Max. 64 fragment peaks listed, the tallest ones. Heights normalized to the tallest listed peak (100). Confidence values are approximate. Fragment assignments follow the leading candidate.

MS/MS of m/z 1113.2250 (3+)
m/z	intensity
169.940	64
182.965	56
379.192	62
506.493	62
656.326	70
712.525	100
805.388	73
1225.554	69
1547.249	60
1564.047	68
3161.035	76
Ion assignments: y6 = 656.326, y31 2+ = 1547.249
Potential peptides: {"IMNGGIGGGPPPAKKPEPDAREEQPTGPPAESR": "uncertain, 60%"}

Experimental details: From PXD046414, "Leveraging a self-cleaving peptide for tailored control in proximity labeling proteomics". Sample source (organism): Homo sapiens. Sample conditions: material: cells; extract: streptavidin pull-down of biotinylated proteins. Digested with trypsin. Note that the instrument was Q Exactive HF. Fragment m/z values are singly charged equivalents where a charge could be assigned, and as recorded otherwise.